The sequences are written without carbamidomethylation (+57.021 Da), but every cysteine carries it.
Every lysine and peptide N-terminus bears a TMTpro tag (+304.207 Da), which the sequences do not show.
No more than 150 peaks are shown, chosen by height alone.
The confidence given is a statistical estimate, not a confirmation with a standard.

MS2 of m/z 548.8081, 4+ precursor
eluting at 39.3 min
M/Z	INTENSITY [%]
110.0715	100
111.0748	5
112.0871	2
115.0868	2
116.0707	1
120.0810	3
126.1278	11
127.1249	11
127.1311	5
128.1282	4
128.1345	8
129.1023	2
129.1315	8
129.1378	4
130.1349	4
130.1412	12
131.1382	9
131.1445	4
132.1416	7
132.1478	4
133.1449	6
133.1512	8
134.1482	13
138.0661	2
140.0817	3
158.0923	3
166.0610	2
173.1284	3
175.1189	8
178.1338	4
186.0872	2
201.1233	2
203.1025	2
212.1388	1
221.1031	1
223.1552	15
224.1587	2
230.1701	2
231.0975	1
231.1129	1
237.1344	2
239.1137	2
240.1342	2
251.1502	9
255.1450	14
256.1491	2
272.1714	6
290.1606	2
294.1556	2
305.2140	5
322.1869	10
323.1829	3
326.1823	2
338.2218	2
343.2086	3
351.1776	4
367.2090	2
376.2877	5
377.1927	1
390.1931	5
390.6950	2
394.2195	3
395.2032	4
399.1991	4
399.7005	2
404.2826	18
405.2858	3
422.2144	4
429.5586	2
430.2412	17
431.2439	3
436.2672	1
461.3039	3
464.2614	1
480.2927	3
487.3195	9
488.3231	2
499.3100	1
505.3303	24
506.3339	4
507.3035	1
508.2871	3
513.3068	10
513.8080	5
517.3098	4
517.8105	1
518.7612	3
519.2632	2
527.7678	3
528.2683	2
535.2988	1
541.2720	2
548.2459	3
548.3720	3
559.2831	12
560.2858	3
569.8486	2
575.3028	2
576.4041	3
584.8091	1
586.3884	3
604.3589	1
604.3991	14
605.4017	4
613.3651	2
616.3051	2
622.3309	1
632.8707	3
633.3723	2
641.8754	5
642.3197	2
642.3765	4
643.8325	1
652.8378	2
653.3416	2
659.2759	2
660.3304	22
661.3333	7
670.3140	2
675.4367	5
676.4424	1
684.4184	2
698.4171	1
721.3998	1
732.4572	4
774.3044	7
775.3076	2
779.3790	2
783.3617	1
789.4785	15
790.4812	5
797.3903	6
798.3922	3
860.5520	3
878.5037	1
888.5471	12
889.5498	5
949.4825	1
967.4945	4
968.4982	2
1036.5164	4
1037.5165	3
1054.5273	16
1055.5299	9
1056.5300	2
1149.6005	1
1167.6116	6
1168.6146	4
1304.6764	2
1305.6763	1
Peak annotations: y1 +R 175.1189, y2 +P 272.1714, y3 +A 343.2086, y4 +S 430.2412, y5 +E 559.2831, y6 +T 660.3304, y7 +H 797.3903, y7^2 399.1991, y9 +GL 967.4945, y10 +S 1054.5273, y10^2 527.7678, y11 +I 1167.6116, y12 +H 1304.6764, y12^2 652.8378, b1 +V 404.2826, b2 +T 505.3303, b3 +V 604.3991, b4 +A 675.4367, b5 +G 732.4572, b6 +G 789.4785, b7 +V 888.5471, b8^2 +H 513.3068, b9^2 +I 569.8486, b10^2 +S 613.3651, b11^2 +G 641.8754, b12^2 +L 698.4171, y1-NH3 158.0923, y2-NH3 255.1450, y3-NH3 326.1823, y5-H2O 541.2720, y6-H2O 642.3197, y7-H2O 779.3790, y7-H2O^2 390.1931, y9-H2O 949.4825, y10-H2O 1036.5164, y10-H2O^2 518.7612, y11-H2O 1149.6005, y11-H2O^2 575.3028, y12-H2O^2 643.8325, b2-H2O 487.3195, b3-H2O 586.3884, b10-H2O^2 604.3589, b11-H2O^2 632.8707, a1 376.2877, a3 576.4041, a7 860.5520, internal TV-CO 173.1284, internal AGG 186.0872, internal TV 201.1233, internal TE-CO 203.1025, internal HT-H2O 221.1031, internal HI-CO 223.1552, internal TE 231.0975, internal VH 237.1344, internal HT 239.1137, internal HI 251.1502, internal GVH 294.1556, internal GGVH 351.1776, internal HISG 395.2032, Imm-H 110.0715, Imm-R-NH3 112.0871, intact tag 305.2140, reporter ion 126.1278, reporter ion 127.1249, reporter ion 127.1311, reporter ion 128.1282, reporter ion 128.1345, reporter ion 129.1315, reporter ion 129.1378, reporter ion 130.1349, reporter ion 130.1412, reporter ion 131.1382, reporter ion 131.1445, reporter ion 132.1416, reporter ion 132.1478, reporter ion 133.1449, reporter ion 133.1512, reporter ion 134.1482, Imm-H+i 111.0748, internal HI-CO+i 224.1587, y2-NH3+i 256.1491, y7-H2O^2+i 390.6950, y7^2+i 399.7005, b1+i 405.2858, y4+i 431.2439, b2-H2O+i 488.3231, b2+i 506.3339, b8^2+i 513.8080, y10-H2O^2+i 519.2632, y10^2+i 528.2683, y5+i 560.2858, b3+i 605.4017, b11-H2O^2+i 633.3723, b11^2+i 642.3765, y12^2+i 653.3416, y6+i 661.3333, b4+i 676.4424, b6+i 790.4812, y7+i 798.3922, b7+i 889.5498, y9+i 968.4982, y10-H2O+i 1037.5165, y10+i 1055.5299, y10+2i 1056.5300, y11+i 1168.6146, y12+i 1305.6763
Ranked matches:
- VTVAGGVHISGLHTESAPR - 0.99
Modifications: only the fixed ones
Molecular formula: C89[13C]7H159N27[15N]2O29
Calculated mass: 2191.2034 Da
Share of listed intensity explained: 87%
Bonds covered: 18 of 18
Source protein: Fatty acid synthase (FASN, P49327)
Protein positions: 1086-1104
Observed mass: 2191.203 Da

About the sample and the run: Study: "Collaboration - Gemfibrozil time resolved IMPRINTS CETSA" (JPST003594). The specimen is from Homo sapiens. Recorded for this sample: strain: PC3; fraction: 12. Proteolysis: trypsin. The spectra come from Q Exactive, and fragmentation was by HCD.